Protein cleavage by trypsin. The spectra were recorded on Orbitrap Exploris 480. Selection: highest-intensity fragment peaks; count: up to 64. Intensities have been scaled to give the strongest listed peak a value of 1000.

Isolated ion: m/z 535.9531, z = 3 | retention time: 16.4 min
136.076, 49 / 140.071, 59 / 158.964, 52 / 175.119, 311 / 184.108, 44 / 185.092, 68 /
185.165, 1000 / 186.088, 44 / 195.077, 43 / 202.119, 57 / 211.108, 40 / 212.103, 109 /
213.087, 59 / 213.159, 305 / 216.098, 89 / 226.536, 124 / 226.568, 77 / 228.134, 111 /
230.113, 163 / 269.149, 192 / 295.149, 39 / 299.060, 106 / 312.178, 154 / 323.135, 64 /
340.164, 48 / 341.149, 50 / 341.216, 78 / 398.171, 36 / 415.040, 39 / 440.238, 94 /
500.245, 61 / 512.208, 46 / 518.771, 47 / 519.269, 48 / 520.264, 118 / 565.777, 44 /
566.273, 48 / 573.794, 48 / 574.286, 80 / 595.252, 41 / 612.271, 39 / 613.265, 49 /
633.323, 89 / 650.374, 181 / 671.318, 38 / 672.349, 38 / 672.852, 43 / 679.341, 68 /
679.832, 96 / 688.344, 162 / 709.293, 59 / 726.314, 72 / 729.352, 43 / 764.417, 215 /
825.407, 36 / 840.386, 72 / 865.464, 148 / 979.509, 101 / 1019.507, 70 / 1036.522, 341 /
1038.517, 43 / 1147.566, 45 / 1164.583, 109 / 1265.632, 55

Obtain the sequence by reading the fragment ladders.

The neutral mass of the precursor (m/z 535.9531, 3+) is 1604.837 Da.

In the y series, reading runs from the C-terminus and begins at water plus a proton (19.018):
y1 175.119: +156.101 = R
y2 312.178: +137.059 = H
y3 440.238: +128.060 = Q
y5 650.374: +210.136 = a gap that could be L/I + P
y6 764.417: +114.043 = N
y7 865.464: +101.047 = T
y8 979.509: +114.045 = N
y9 1036.522: +57.013 = G
y10 1164.583: +128.061 = Q
y11 1265.632: +101.049 = T
Last y -> MH+ (whole peptide): 340.21 = an unresolved gap

b series from the N-terminal end, starting value H+ (1.007):
b2 213.159: +212.152 = a gap that could be L/I + V
b3 341.216: +128.057 = Q

These singly charged ions give only part of the sequence: {212.152}QTQGNTN{210.136}QHR.

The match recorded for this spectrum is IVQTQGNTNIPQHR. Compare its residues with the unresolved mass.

IV weighs 212.152, for the gap of 212.152.
IP weighs 210.137, for the gap of 210.136.
Whole peptide: calculated 1604.838 Da, measured 1604.837.

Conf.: confident, 99%
Assigned peaks:
mz,ion
175.12,y1
185.17,a2
186.09,int QG
202.12,int QT-28
212.10,int QT-18
213.16,b2
216.10,int NT
228.13,int VQ
230.11,int QT
269.15,y4^2
295.15,y2-17
312.18,y2
341.22,b3
440.24,y3
518.77,y9^2
519.27,y9^2+i
520.26,y4-17
573.79,y10-18^2
574.29,y10-17^2
633.32,y11^2
650.37,y5
688.34,y12-18^2
764.42,y6
825.41,b8-17
865.46,y7
979.51,y8
1019.51,y9-17
1036.52,y9
1147.57,y10-17
1164.58,y10
1265.63,y11